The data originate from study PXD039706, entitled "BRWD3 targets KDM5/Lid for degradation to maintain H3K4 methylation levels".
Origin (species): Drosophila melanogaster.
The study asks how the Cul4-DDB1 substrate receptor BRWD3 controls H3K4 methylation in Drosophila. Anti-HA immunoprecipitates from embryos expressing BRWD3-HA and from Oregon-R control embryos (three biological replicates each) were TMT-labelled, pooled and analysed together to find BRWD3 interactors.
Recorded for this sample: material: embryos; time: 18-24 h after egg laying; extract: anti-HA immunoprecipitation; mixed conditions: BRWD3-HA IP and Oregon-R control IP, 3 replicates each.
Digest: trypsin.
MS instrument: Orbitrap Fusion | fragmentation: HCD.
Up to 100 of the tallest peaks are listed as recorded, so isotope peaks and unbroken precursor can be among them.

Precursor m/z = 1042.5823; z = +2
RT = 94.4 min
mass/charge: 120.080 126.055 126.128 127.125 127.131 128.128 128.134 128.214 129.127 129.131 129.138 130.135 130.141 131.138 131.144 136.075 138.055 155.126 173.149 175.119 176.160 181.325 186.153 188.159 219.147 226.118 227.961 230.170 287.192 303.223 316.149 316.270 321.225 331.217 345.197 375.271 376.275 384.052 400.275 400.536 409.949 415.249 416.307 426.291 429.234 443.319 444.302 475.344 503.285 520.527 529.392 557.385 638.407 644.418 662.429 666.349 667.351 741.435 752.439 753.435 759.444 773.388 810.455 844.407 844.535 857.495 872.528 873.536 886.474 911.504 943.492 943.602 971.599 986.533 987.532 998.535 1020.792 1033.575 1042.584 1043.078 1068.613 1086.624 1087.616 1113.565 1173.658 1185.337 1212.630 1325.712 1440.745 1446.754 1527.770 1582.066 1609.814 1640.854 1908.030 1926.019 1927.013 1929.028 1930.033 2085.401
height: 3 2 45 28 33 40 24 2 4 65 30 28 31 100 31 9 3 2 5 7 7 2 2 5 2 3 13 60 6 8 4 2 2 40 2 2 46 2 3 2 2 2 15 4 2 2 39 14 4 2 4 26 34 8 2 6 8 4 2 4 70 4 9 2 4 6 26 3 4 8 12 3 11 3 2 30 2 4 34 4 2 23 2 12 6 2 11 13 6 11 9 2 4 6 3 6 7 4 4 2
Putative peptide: (+229.16)-TILSDLVDSTGDYVK(+229.16), 99%
Modified residues: a TMT 6/10/11-plex tag on the N-terminus and a TMT 6/10/11-plex tag on K15; Monoisotopic mass: 2083.1454 Da; Cleavages seen: 14 of 14; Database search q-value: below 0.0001; Residues the ladder does not order: none
Peak labels: reporter at 126.128; reporter at 127.125; reporter at 127.131; reporter at 128.128; reporter at 128.134; reporter at 129.127; reporter at 129.131; reporter at 129.138; reporter at 130.135; reporter at 130.141; reporter at 131.138; reporter at 131.144; immonium Y at 136.075; tag ion at 230.170; a_1 at 303.223; internal LSD at 316.149; b_1 at 331.217; y_1 at 376.275; a_2 at 416.307; b_2-H2O at 426.291; internal ILSD at 429.234; b_2 at 444.302; y_2 at 475.344; a_3 at 529.392; b_3 at 557.385; y_3 at 638.407; b_4 at 644.418; b_5-H2O at 741.435; y_4 at 753.435; b_5 at 759.444; y_5 at 810.455; a_6 at 844.535; b_6 at 872.528; b_6 13C at 873.536; y_6 at 911.504; a_7 at 943.602; b_7 at 971.599; y_7 at 998.535; precursor-H2O++ at 1033.575; precursor++ at 1042.584; precursor++ 13C at 1043.078; b_8-H2O at 1068.613; b_8 at 1086.624; y_8 at 1113.565; b_9 at 1173.658; y_9 at 1212.630; y_10 at 1325.712; y_11 at 1440.745; b_12 at 1446.754; y_12 at 1527.770; b_13 at 1609.814; y_13 at 1640.854